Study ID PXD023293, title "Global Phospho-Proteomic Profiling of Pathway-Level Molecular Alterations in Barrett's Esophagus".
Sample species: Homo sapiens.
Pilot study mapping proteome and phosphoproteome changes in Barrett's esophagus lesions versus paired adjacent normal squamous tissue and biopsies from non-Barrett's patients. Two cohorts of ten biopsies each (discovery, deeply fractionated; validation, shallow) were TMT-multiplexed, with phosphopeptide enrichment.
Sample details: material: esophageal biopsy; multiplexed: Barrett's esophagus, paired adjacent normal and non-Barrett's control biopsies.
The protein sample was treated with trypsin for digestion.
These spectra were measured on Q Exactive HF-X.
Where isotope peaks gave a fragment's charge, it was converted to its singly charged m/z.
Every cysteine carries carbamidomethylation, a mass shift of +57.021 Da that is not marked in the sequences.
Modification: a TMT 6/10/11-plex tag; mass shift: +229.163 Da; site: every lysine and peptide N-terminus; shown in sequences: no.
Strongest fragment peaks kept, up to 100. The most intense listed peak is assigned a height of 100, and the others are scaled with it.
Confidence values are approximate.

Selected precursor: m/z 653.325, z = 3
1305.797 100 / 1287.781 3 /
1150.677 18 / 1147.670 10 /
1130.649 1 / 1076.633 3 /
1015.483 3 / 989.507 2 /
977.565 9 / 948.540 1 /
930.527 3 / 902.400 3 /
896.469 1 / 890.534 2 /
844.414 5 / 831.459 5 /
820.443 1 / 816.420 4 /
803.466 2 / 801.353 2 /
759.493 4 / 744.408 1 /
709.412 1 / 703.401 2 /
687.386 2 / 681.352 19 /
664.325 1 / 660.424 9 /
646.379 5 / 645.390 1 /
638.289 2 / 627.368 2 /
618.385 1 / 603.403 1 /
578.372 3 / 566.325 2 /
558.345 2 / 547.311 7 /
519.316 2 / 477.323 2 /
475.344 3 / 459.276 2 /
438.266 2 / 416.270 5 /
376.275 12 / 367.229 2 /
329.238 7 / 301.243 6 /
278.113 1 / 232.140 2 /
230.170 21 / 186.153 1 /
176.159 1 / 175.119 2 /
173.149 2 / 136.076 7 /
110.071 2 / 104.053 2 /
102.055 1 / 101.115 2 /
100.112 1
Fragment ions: y1 = 175.119, y2 = 232.140, y5 = 638.289, y6 = 801.353, y7 = 902.400, y8 = 1015.483, b1 = 367.229, b2 = 438.266, b3 = 566.325, b4 = 681.352, b5 = 844.414, b4-NH3 = 664.325, a5 = 816.420, immonium E = 102.055, immonium H = 110.071, immonium Y = 136.076, intact tag = 230.170
Candidate: HAQDYVLTYNYEGR
Est. probability: 0.99
Elemental formula: C85[13C]4H129N22[15N]O27
Monoisotopic mass: 1956.9533 Da
Intensity explained: 24%
Cleavages seen: 11 of 13
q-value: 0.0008
Protein: Desmocollin-2 (DSC2, Q02487)
Residues: 849-862